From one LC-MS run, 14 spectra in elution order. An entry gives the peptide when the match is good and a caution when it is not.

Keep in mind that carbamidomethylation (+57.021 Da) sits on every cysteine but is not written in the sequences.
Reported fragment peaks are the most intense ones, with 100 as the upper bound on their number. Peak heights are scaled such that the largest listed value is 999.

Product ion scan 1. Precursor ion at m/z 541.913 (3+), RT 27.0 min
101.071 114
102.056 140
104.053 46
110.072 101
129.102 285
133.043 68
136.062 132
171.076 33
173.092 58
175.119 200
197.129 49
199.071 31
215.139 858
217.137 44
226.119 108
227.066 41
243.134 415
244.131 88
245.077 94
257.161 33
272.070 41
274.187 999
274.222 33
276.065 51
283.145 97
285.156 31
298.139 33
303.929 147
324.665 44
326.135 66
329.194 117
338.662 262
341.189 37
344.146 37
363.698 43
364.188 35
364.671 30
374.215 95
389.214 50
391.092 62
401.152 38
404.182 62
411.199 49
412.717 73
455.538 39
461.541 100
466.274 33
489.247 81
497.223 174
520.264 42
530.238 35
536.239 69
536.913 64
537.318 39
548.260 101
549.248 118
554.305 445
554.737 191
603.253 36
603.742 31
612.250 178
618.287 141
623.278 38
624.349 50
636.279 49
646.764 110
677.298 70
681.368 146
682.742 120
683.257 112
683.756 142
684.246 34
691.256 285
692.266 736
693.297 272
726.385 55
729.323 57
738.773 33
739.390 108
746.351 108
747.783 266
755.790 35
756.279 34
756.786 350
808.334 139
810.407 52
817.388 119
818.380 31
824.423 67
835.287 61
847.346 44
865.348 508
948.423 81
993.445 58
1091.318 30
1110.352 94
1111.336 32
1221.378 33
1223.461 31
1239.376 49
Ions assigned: -
Peptide: no peptide assigned

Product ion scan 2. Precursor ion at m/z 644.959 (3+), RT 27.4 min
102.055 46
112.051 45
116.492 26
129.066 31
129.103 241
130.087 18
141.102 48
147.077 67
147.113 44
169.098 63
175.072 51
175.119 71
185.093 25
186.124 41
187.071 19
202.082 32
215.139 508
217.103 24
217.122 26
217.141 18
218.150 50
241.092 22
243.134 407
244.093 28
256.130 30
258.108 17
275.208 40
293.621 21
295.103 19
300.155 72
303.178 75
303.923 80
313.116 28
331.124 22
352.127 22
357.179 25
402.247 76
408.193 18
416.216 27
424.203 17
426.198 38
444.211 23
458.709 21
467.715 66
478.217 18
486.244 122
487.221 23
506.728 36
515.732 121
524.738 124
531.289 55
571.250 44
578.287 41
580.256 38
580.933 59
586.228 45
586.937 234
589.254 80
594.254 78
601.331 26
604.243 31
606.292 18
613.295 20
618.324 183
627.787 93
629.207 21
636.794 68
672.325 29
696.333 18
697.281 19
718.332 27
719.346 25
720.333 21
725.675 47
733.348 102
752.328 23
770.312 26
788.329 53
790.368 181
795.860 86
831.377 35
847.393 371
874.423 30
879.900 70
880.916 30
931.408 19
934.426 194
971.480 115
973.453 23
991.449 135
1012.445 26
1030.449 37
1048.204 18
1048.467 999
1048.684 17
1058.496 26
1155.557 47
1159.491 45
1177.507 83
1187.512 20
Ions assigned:
147.113 y1 +K
275.208 y2 +K
601.331 y5 +NPD
874.423 y8 +GTD
971.480 y9 +P
486.244 y9++
1155.557 y11 +PS
578.287 y11++
672.325 y13++ +TS
795.860 y15++ +SC
831.377 y16++ +A
879.900 y17++ +P
586.937 y17+++
175.072 b2 +SS
129.103 y1-H2O
130.087 y1-NH3
613.295 y12-NH3++
147.077 a2
Peptide: SSPASCTSPSPGTDNPDKK - 0.90
Molecular formula: C77H125N23O33S | Monoisotopic mass: 1931.8531 Da | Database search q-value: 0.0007 | Stretches of unproven order: S5-C6, T7-S8, P9-S10, G12-D14, N15-D17

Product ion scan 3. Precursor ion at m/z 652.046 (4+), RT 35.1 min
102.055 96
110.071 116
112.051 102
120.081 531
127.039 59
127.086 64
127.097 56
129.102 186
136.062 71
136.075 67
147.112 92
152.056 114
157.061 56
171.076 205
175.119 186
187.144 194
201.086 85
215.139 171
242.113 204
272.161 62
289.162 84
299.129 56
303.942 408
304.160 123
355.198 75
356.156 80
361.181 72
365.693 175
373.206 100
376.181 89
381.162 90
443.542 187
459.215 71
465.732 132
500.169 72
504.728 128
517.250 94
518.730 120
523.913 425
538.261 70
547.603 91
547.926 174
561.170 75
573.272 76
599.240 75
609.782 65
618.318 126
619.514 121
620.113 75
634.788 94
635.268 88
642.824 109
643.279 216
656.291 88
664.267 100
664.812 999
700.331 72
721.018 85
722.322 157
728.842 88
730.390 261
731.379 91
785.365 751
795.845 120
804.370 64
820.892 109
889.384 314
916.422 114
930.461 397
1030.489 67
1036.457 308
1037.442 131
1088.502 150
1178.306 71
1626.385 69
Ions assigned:
175.119 y1 +R
304.160 y2 +E
361.181 y3 +G
730.390 y7
365.693 y7++
1030.489 y10 +NGE
664.812 y13++ +P(ox)GQ
443.542 y13+++
700.331 y14++ +A
728.842 y15++ +G
785.365 y16++ +P(ox)
523.913 y16+++
664.267 b7
381.162 b8++ +P
889.384 b10 +AG
1036.457 b11 +F
518.730 b11++
656.291 y13-NH3++
171.076 internal GP(ox)
242.113 internal P(ox)GA
599.240 internal P(ox)GQNGE
102.055 Imm-E
110.071 Imm-H
120.081 Imm-F
Peptide: GEHGP(ox)P(ox)GPAGFP(ox)GAP(ox)GQNGEP(ox)GAKGER - 0.35 or other - 0.65

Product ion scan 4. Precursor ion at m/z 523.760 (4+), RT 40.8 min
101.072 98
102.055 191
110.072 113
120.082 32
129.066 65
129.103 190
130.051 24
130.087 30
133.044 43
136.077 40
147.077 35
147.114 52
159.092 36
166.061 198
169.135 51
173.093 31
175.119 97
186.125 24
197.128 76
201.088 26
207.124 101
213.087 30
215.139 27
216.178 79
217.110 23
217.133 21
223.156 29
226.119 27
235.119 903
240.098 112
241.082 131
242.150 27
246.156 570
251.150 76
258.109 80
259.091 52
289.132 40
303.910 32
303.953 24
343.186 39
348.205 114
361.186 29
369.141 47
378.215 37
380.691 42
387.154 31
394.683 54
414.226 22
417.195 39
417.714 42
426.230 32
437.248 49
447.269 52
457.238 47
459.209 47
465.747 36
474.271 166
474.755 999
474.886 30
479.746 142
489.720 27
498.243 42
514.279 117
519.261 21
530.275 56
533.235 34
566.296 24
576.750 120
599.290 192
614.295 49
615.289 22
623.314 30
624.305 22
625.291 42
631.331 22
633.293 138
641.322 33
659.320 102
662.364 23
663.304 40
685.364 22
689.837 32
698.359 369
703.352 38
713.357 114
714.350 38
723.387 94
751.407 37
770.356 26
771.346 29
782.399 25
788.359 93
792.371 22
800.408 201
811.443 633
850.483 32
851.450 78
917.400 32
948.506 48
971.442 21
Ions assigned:
147.114 y1 +K
792.371 y6
489.720 y8++ +GE
533.235 y9++ +S
576.750 y10++ +S
633.293 y11++ +L
689.837 y12++ +L
201.088 b2 +AE
614.295 b6
713.357 b7 +V
129.103 y1-H2O
130.087 y1-NH3
641.322 b13-H2O++
173.093 a2
685.364 a7
519.261 precursor-NH3++++
102.055 Imm-E
133.044 Imm-C(cam)
Peptide: AENKGNVLLSSGEACREEK picked at isotope +1 - 0.90
Molecular formula: C84H143N27O33S | Monoisotopic mass: 2090.0062 Da | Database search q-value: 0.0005 | Stretches of unproven order: A1-E2, N3-N6, G12-E13, A14-E18

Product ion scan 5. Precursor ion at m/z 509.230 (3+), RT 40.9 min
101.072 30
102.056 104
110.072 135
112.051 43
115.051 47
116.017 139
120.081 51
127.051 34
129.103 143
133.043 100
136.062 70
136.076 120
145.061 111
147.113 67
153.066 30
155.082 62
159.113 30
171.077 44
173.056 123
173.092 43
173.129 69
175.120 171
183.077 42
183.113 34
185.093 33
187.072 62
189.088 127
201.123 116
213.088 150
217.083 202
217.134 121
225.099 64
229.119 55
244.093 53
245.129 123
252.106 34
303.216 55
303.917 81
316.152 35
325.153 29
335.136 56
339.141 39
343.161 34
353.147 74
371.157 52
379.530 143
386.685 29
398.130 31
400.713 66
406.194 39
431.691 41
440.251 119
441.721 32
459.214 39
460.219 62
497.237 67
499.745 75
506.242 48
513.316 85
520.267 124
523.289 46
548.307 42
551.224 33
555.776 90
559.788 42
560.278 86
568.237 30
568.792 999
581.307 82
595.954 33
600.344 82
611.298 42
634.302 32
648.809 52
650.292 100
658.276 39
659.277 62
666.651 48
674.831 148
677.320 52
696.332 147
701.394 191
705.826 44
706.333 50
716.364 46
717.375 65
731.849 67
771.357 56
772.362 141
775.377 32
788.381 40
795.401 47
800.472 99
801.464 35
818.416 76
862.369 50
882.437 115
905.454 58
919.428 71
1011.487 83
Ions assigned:
147.113 y1 +K
303.216 y2 +R
581.307 y4 +YD
696.332 y5 +D
795.401 y6 +V
882.437 y7 +S
441.721 y7++
506.242 y8++ +E
555.776 y9++ +V
648.809 y11++ +GE
677.320 y12++ +G
705.826 y13++ +G
173.056 b2 +N(deam)G
129.103 y1-H2O
497.237 y8-H2O++
611.298 y10-H2O++
398.130 b5-H2O
145.061 a2
102.056 Imm-E
136.076 Imm-Y
706.333 y13++ M+1
Peptide: N(deam)GGGEVESVDYDRK - 0.98
Molecular formula: C62H96N18O27 | Monoisotopic mass: 1524.6692 Da | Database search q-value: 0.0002 | Stretches of unproven order: G4-E5, Y11-D12

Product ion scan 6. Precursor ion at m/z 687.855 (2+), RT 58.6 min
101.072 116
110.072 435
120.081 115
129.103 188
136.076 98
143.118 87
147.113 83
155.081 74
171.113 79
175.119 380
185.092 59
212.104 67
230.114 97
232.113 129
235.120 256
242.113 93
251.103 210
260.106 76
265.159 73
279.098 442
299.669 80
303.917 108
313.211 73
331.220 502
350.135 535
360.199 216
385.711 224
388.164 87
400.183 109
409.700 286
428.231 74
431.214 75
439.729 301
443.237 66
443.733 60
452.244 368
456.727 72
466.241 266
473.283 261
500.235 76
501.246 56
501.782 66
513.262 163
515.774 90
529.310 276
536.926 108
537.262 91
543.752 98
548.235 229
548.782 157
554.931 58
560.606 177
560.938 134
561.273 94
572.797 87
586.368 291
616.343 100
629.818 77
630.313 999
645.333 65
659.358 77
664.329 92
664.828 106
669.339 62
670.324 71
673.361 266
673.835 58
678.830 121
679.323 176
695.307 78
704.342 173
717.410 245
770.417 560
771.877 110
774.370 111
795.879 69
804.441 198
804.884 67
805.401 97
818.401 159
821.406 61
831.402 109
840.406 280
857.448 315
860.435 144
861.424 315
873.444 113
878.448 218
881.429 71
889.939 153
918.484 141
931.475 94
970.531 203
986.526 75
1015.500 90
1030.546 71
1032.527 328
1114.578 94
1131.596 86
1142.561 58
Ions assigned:
175.119 y1 +R
645.333 y6
774.370 y7 +E
873.444 y8 +V
986.526 y9 +L
1114.578 y10 +Q
260.106 b2 +CV
388.164 b3 +Q
501.246 b4 +L
548.782 y10-H2O++
232.113 a2
678.830 precursor-NH3++
101.072 Imm-Q
Peptide: CVQLVEAAAQER picked at isotope +1 - 0.45 or other - 0.55

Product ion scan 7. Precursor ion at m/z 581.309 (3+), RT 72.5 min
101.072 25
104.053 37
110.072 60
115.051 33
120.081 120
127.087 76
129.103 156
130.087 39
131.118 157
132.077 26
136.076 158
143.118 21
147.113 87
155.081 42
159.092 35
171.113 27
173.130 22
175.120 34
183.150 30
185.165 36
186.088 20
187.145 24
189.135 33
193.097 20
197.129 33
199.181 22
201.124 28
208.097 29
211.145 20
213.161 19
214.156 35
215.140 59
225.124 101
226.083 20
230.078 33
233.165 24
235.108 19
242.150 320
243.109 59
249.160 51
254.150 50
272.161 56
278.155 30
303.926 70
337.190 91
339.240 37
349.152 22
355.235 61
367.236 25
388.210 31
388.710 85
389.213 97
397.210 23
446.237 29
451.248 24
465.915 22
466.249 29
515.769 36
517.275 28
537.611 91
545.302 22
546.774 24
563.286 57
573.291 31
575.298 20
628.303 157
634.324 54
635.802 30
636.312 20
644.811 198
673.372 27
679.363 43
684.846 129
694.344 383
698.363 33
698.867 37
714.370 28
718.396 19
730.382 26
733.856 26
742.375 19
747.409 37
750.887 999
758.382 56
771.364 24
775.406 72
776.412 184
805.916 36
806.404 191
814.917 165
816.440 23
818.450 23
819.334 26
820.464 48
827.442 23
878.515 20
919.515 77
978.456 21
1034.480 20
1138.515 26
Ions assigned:
175.120 y1 +R
446.237 y3 +QE(me)
517.275 y4 +A
673.372 y5 +R
337.190 y5++
451.248 y7++ +LD
515.769 y8++ +E
644.811 y10++ +EE
694.344 y11++ +V
750.887 y12++ +L
814.917 y13++ +Q
242.150 b2 +IQ
355.235 b3 +L
635.802 y10-H2O++
742.375 y12-NH3++
805.916 y13-H2O++
806.404 y13-NH3++
225.124 b2-NH3
775.406 b13-H2O++
214.156 a2
185.165 internal LV-CO
213.161 internal LV
101.072 Imm-Q
Peptide: IQLVEEELDRAQE(me)R - 0.70 or IQLVEEELDRAQER(me) - 0.15 or other - 0.15

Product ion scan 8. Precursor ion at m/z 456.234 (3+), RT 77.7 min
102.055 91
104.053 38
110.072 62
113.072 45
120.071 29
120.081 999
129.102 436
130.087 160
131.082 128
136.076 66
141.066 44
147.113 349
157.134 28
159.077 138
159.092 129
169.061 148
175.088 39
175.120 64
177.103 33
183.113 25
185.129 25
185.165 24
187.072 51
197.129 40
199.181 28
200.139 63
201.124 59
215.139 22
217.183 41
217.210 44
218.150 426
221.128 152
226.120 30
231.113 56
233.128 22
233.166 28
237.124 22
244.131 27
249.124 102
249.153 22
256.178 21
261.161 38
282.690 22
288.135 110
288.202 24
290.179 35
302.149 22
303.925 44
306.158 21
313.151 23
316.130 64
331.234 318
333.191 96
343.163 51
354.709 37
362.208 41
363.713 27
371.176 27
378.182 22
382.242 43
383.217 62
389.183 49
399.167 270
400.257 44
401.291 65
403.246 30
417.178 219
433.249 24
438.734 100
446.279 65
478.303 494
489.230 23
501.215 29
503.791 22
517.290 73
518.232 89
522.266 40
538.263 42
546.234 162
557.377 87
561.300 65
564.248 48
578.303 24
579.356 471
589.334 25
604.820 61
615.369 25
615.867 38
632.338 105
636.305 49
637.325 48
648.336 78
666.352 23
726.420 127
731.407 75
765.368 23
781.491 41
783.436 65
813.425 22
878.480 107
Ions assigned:
147.113 y1 +K
333.191 y2 +W
446.279 y3 +L
561.300 y4 +D
632.338 y5 +A
731.407 y6 +V
878.480 y7 +F
503.791 y8++ +K
604.820 y10++ +SD
648.336 y11++ +S
159.077 b2 +AS
489.230 b5 +SDK
636.305 b6 +F
129.102 y1-H2O
130.087 y1-NH3
141.066 b2-H2O
131.082 a2
120.081 Imm-F
159.092 Imm-W
Peptide: ASSDKFVADLWK - 0.90
Molecular formula: C63H95N15O19 | Monoisotopic mass: 1365.6929 Da | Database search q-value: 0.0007 | Stretches of unproven order: S3-D4

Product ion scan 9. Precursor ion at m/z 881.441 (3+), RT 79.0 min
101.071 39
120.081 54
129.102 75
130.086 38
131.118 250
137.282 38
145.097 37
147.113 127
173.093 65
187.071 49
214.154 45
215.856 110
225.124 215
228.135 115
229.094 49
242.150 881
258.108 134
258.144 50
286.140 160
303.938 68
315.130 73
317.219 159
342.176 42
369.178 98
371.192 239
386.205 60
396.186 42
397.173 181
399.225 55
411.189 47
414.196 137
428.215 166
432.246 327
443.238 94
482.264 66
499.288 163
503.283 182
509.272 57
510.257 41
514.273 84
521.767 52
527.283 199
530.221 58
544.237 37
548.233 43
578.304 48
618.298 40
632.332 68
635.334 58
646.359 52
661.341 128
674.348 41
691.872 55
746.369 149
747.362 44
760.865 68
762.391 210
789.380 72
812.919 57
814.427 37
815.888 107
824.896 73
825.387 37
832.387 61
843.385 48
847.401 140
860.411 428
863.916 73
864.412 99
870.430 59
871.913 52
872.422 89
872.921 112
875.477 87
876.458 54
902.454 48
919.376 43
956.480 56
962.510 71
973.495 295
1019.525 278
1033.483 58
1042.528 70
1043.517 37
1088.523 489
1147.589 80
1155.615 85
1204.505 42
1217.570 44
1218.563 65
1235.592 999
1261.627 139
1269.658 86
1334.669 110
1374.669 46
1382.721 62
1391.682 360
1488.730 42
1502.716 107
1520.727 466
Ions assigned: -
Peptide: unidentified

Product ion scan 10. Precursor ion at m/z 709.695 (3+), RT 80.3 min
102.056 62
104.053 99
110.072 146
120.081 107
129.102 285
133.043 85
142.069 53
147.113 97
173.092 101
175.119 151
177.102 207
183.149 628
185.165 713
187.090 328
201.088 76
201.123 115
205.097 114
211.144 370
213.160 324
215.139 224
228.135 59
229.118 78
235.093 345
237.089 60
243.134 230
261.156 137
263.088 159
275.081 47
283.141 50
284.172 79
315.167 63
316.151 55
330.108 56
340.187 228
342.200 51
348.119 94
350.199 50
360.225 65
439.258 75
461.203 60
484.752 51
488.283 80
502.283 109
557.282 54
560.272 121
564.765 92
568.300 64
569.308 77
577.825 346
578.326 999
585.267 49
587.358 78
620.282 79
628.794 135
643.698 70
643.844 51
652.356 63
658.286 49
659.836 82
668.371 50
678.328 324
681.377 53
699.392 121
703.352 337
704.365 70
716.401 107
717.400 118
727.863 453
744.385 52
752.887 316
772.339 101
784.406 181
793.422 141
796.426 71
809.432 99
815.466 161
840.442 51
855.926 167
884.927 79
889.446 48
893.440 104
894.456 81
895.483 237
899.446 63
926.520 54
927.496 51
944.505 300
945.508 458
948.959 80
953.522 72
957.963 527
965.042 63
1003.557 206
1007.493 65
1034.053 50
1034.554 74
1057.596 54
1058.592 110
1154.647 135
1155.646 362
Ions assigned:
175.119 y1 +R
699.392 y6
350.199 y6++
484.752 y9++ +GPD
564.765 y10++ +C
628.794 y11++ +Q
678.328 y12++ +V
727.863 y13++ +V
784.406 y14++ +I
893.440 y15++ +W(diox)
957.963 y16++ +E
1007.493 y17++ +V
213.160 b2 +LV
342.200 b3 +E
560.272 b4 +W(diox)
681.377 y6-H2O
620.282 y11-NH3++
884.927 y15-NH3++
948.959 y16-H2O++
185.165 a2
461.203 internal EW(diox)I
102.056 Imm-E
133.043 Imm-C(cam)
Peptide: LVEW(diox)IVVQCGPDVGRPDR - 0.90
Molecular formula: C92H147N27O29S | Monoisotopic mass: 2126.0579 Da | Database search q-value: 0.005 | Stretches of unproven order: G10-D12, V13-D17

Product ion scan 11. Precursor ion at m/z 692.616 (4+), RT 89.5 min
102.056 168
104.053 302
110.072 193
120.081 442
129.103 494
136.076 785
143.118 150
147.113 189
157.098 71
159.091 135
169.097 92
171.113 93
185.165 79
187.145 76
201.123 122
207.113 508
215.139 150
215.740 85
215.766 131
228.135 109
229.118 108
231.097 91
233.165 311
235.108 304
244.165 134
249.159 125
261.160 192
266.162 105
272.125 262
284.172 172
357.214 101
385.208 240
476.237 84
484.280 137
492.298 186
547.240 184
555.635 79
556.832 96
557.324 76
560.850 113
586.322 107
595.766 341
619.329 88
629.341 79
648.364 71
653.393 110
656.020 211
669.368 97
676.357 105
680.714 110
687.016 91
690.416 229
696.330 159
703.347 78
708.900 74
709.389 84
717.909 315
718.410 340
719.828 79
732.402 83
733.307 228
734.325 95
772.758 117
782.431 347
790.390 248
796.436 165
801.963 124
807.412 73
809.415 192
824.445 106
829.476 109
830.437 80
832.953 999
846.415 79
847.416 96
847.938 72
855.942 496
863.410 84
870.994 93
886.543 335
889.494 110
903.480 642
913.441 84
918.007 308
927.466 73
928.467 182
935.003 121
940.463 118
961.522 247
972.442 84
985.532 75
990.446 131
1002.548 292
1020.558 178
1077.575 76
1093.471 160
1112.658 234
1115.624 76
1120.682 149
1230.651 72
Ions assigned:
147.113 y1 +K
284.172 y2 +H
669.368 y6
1120.682 y10
560.850 y10++
653.393 y12++ +NA
717.909 y13++ +E
782.431 y14++ +E
832.953 y15++ +T
555.635 y15+++
889.494 y16++ +I
918.007 y17++ +G
961.522 y18++ +S
261.160 b2 +IF
733.307 b7
990.446 b10 +LSG
129.103 y1-H2O
266.162 y2-H2O
708.900 y13-H2O++
709.389 y13-NH3++
824.445 y15-NH3++
972.442 b10-H2O
233.165 a2
102.056 Imm-E
110.072 Imm-H
120.081 Imm-F
718.410 y13++ M+1
Peptide: IFNN(deam)GADLSGITEENAPLKLSQAVHK - 0.80 or IFN(deam)NGADLSGITEENAPLKLSQAVHK - 0.15

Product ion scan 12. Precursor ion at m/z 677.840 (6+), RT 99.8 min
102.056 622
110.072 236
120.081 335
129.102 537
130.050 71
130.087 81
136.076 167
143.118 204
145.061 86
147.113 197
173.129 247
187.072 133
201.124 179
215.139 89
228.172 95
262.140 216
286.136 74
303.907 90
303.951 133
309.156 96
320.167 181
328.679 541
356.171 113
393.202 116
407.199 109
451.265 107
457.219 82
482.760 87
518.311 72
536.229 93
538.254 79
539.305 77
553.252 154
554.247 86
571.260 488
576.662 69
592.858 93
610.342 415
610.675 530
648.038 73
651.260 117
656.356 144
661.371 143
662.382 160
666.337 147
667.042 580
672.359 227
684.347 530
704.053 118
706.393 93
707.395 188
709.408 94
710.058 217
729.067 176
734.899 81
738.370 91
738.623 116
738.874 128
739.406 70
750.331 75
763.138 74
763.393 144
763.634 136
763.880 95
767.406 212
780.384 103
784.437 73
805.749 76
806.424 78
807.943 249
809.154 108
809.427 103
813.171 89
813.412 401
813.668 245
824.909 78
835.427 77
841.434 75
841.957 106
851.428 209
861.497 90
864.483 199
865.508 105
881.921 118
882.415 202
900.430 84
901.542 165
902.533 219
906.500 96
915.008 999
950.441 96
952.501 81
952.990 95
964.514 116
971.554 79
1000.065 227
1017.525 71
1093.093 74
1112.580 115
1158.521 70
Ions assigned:
147.113 y1 +K
262.140 y2 +D
538.254 y4 +FE
780.384 y6 +NK
851.428 y7 +A
964.514 y8 +L
482.760 y8++
656.356 y11++ +PLH
807.943 y13++ +FR
864.483 y14++ +I
576.662 y14+++
915.008 y15++ +T
610.342 y15+++
971.554 y16++ +I
648.038 y16+++
1000.065 y17++ +G
667.042 y17+++
710.058 y18+++ +E
1093.093 y19++ +G
729.067 y19+++
767.406 y20+++ +N(deam)
805.749 y21+++ +D
356.171 b3 +FAH
457.219 b4 +T
571.260 b5 +N
286.136 b5++
684.347 b6 +I
407.199 b7++ +E
900.430 b8 +S
1112.580 b10 +LV
881.921 b15++
129.102 y1-H2O
130.087 y1-NH3
906.500 y15-NH3++
553.252 b5-H2O
882.415 b8-H2O
173.129 internal SL-CO
187.072 internal GE
201.124 internal SL
215.139 internal IT
228.172 internal VK
518.311 internal TIFR
102.056 Imm-E
110.072 Imm-H
120.081 Imm-F
136.076 Imm-Y
610.675 y15+++ M+1
Peptide: FAHTNIESLVKEYDDN(deam)GEGITIFRPLHLANKFEDK - 0.90 or FAHTNIESLVKEYDDNGEGITIFRPLHLANKFEDK picked at isotope +1 - 0.10
Molecular formula: C183H277N47O58 | Monoisotopic mass: 4061.0171 Da | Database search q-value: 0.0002 | Stretches of unproven order: F1-H3, L9-V10, K11-D14, F23-R24, P25-H27, N30-K31, F32-E33

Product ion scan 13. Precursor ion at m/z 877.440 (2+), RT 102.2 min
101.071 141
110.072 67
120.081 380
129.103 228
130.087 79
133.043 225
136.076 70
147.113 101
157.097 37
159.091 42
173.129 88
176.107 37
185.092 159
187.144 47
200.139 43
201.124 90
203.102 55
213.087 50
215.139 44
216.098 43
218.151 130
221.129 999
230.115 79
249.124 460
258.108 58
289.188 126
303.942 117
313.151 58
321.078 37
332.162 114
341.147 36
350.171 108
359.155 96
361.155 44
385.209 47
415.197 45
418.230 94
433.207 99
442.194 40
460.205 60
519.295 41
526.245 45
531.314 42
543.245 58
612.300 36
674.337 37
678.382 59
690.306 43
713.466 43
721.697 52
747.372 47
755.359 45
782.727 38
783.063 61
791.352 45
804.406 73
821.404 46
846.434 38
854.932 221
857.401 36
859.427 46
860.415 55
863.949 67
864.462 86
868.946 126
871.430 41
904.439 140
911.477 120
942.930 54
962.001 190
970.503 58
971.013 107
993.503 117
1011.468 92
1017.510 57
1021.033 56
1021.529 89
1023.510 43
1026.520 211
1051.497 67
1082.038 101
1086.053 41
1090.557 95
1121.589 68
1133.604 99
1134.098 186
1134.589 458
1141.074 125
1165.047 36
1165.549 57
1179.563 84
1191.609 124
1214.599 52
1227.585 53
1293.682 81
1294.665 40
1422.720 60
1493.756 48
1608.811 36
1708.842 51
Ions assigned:
147.113 y1 +K
218.151 y2 +A
289.188 y3 +A
1026.520 y10
341.147 b3 +NPE
442.194 b4 +T
129.103 y1-H2O
130.087 y1-NH3
200.139 y2-H2O
201.124 y2-NH3
1179.563 y12-H2O
313.151 a3
136.076 Imm-Y
Peptide: NPETLNGDATYSSLAAK picked at isotope +2 - 0.70 or other - 0.30

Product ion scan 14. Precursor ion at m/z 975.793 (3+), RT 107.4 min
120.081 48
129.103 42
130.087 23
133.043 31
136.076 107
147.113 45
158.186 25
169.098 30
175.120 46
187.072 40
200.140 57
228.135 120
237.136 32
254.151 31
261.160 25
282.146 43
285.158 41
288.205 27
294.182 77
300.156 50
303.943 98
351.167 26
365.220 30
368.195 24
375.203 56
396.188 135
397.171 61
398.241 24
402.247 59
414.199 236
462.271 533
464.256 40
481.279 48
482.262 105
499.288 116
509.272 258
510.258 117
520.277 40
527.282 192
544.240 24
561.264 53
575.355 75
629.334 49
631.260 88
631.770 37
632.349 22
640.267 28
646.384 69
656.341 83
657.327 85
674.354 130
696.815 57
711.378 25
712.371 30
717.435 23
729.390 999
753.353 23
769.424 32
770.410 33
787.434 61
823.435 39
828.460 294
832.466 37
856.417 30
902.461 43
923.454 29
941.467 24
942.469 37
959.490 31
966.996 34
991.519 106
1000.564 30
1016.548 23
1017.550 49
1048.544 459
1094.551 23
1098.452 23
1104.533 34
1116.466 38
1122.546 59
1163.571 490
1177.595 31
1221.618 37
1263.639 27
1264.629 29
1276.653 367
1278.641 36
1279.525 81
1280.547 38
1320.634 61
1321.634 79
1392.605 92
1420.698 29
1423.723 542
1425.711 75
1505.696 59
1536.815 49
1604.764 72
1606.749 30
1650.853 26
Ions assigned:
147.113 y1 +K
294.182 y2 +F
365.220 y3 +A
462.271 y4 +P
575.355 y5 +L
646.384 y6 +A
717.435 y7 +A
832.466 y8 +N(deam)
1017.550 y10 +GQ
509.272 y10++
1321.634 y13 +GSC
1420.698 y14 +V
1116.466 b9
1279.525 b10 +Y
640.267 b10++
1392.605 b11 +L
696.815 b11++
1505.696 b12 +L
753.353 b12++
1604.764 b13 +V
129.103 y1-H2O
130.087 y1-NH3
1098.452 b9-H2O
631.260 b10-H2O++
120.081 Imm-F
133.043 Imm-C(cam)
136.076 Imm-Y
Peptide: RFDFMGTCTYLLVGSCGQN(deam)AALPAFK - 0.95
Molecular formula: C130H197N33O38S3 | Monoisotopic mass: 2924.3659 Da | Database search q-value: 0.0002 | Stretches of unproven order: R1-T9, G14-C16, G17-Q18

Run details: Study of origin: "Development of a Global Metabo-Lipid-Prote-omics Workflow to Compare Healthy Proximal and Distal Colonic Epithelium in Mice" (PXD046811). The sample was prepared from Mus musculus. MTBE/MeOH/NH4Cl extraction; protein pellet lysed in urea, reduced, alkylated, trypsin digested, C18 desalted; nanoLC Q Exactive HF-X, DDA, positive mode. Sample details: genotype: wild type; health: healthy. Proteolysis was carried out with trypsin. Instrument: Q Exactive HF-X, HCD.